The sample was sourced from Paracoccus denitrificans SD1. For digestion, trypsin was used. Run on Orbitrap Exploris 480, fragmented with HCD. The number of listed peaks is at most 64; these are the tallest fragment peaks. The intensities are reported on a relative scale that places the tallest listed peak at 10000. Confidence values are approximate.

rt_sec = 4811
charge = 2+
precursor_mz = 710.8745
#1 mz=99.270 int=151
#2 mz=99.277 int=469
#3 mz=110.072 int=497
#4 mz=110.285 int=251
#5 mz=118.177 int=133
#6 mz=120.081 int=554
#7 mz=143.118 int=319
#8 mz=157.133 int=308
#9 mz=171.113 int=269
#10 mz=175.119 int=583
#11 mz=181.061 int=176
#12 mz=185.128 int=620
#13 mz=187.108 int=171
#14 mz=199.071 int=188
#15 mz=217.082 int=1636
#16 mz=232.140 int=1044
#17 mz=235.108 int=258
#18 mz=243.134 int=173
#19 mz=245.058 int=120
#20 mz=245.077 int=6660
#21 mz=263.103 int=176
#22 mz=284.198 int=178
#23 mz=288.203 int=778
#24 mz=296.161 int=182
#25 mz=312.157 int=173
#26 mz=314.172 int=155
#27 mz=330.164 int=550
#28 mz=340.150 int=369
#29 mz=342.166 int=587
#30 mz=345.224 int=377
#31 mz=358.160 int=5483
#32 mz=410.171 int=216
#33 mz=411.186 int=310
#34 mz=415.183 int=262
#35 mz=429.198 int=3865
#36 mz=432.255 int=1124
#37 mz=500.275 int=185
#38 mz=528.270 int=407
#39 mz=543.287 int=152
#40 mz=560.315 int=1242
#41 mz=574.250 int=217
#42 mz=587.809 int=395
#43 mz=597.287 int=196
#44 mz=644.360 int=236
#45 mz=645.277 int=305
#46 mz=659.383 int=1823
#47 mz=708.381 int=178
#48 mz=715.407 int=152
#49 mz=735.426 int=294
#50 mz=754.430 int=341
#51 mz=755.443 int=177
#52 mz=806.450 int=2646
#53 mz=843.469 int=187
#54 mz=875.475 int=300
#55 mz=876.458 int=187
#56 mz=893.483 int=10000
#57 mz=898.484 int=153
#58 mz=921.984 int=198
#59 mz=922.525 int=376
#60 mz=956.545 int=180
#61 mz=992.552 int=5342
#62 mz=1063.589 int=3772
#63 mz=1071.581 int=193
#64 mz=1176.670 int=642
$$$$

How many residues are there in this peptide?
A total of 13 residues.

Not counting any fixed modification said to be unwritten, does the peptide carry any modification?
No, none.

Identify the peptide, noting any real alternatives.
#1 DELAVSFVQSIGR: confident, 99%

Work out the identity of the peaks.
120.081: immonium F | 143.118: int AV-28 | 157.133: int LA-28 | 171.113: int AV | 175.119: y1 | 185.128: int LA | 187.108: int VS | 217.082: a2 | 232.140: y2 | 235.108: int SF | 243.134: int EL | 245.077: b2 | 284.198: int LAV | 296.161: int ELA-18 | 314.172: int ELA | 330.164: a3 | 340.150: b3-18 | 345.224: y3 | 358.160: b3 | 411.186: b4-18 | 429.198: b4 | 432.255: y4 | 500.275: a5 | 528.270: b5 | 543.287: y5-17 | 560.315: y5 | 597.287: b6-18 | 644.360: y12-18^2+ | 659.383: y6 | 806.450: y7 | 875.475: y8-18 | 876.458: y8-17 | 893.483: y8 | 992.552: y9 | 1063.589: y10 | 1176.670: y11